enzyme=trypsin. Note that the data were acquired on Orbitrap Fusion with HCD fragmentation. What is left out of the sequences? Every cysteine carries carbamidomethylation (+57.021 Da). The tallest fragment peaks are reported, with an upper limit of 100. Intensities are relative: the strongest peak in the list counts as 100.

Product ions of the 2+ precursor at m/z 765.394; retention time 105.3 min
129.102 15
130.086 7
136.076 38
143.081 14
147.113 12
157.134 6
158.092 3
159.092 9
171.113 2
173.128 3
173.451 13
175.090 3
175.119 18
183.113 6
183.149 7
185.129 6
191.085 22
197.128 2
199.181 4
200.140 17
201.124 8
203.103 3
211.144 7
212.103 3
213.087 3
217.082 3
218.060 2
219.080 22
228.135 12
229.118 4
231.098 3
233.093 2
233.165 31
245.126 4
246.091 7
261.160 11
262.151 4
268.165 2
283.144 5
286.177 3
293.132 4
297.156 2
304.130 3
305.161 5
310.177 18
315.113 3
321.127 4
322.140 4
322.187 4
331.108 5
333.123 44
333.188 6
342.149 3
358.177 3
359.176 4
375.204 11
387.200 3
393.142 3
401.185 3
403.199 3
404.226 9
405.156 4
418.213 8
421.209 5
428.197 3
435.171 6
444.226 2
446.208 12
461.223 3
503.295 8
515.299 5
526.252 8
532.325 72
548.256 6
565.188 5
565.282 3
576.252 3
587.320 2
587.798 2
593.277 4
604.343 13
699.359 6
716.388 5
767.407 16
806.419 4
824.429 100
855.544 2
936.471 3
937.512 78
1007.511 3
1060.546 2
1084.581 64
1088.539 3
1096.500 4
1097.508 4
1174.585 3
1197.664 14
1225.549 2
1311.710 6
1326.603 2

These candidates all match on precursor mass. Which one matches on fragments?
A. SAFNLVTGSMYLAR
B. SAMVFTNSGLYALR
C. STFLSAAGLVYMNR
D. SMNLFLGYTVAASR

SMNLFLGYTVAASR (D). b and y ions matched in the spectrum: 1 for A, 1 for B, 1 for C and 16 for D.

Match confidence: confident, 99%
Peak identities:
824.429	y8
937.512	y9
1084.581	y10
333.123	b3
136.076	immonium Y
233.165	internal LF-CO
219.080	b2
191.085	a2
175.119	y1
200.140	internal NL-CO
767.407	y7
143.081	internal AA
1197.664	y11
604.343	y6
446.208	b4
228.135	internal NL
261.160	internal LF
375.204	y7-H2O++
404.226	y4
201.124	internal TV
503.295	y5
418.213	a4
246.091	internal MN
1311.710	y12
333.188	y3
183.113	internal TV-H2O
421.209	internal GYTV
359.176	internal MNL
262.151	y2
806.419	y8-H2O
322.140	internal GYT
593.277	b5
245.126	y2-NH3
428.197	b4-H2O
304.130	internal GYT-H2O
158.092	y1-NH3
576.252	b5-NH3
387.200	y4-NH3
173.128	internal TV-CO
315.113	b3-H2O
565.282	a5
171.113	internal LG
587.320	y6-NH3